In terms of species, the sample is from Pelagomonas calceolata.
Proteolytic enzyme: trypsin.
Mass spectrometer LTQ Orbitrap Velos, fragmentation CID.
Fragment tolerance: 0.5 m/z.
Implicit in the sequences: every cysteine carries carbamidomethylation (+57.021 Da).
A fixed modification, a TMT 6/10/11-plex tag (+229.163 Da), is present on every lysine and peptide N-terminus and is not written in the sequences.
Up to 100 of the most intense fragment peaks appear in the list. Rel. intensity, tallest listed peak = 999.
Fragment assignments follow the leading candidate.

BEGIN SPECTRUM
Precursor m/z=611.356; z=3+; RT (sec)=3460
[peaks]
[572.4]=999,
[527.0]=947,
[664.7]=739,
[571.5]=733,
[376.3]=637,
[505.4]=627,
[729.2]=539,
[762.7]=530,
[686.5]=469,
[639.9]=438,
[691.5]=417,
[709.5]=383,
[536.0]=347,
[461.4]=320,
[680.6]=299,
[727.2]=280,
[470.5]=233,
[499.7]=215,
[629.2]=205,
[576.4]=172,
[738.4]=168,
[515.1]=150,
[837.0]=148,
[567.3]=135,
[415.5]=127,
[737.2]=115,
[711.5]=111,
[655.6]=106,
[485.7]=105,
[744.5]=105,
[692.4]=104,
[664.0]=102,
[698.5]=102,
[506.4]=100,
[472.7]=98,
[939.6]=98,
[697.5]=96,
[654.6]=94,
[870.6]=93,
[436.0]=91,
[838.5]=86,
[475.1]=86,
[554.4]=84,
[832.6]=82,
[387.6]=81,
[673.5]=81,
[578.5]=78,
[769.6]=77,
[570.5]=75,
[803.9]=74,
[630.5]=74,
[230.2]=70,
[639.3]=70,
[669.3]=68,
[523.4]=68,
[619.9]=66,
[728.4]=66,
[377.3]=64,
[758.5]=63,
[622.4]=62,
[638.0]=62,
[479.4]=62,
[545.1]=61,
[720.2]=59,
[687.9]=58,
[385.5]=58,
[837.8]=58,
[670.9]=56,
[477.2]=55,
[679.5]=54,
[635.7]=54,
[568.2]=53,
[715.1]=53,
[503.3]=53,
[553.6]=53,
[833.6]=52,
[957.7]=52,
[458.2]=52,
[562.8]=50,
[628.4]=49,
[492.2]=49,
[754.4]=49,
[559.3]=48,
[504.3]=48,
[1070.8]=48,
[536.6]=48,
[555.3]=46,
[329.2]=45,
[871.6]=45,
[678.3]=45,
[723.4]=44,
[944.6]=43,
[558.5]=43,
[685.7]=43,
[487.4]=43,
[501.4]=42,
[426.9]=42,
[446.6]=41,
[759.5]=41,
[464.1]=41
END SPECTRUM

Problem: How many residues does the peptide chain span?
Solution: Its length is 14 residues.

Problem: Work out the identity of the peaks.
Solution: 329.2 b1, 376.3 y1, 377.3 y1 M+1, 436.0 b7^2, 470.5 b8-H2O^2, 479.4 b8^2, 487.4 y2-H2O, 505.4 y2, 506.4 y2 M+1, 527.0 b9-H2O^2, 536.0 b9^2, 570.5 b4, 571.5 b10^2, 576.4 y3, 629.2 b11^2, 655.6 b12-H2O^2, 664.7 b12^2, 673.5 y4-H2O, 691.5 y4, 692.4 y4 M+1, 698.5 b5, 729.2 b13^2, 744.5 y5-H2O, 769.6 b6, 870.6 b7, 871.6 b7 M+1, 939.6 b8-H2O, 957.7 b8, 1070.8 b9

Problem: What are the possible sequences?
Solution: VGALQATSLADAEK
Probability: 99%
Other candidates: none found

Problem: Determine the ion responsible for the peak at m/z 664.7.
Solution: The ion b12^2 accounts for m/z 664.7: the first 12 residues (VGALQATSLADA), charge 2+.